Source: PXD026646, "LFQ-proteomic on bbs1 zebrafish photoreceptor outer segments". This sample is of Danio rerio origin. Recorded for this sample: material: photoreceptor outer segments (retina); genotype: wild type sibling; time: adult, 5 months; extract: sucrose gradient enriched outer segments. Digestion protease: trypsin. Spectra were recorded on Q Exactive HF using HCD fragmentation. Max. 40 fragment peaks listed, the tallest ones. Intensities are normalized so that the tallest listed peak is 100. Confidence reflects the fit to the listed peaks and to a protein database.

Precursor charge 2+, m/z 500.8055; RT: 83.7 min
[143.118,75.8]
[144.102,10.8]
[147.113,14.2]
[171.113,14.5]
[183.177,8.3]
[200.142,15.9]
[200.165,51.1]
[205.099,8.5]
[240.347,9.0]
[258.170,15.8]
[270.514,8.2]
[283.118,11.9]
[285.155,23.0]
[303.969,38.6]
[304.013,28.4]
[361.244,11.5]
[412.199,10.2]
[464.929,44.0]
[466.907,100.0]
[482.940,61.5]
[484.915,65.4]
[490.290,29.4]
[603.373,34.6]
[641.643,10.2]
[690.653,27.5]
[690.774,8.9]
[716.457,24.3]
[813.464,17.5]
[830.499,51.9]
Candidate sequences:
  GLNLLETLK 99%
Mods: none
Molecular formula: C45H81N11O14
Theoretical neutral mass: 999.5964 Da
Error: +0.0 ppm
Explained intensity: 36%
Backbone bonds with an ion: 6 of 8
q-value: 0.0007
Protein match: Immunity-related GTPase family, q2 (irgq2, Q1LY91)
Order taken from the database: G1-L2, T7-L8
Fragment annotation:
143.12  a2
147.11  y1
171.11  b2
285.16  b3
361.24  y3
490.29  y4
603.37  y5
716.46  y6
813.46  y7-NH3
830.50  y7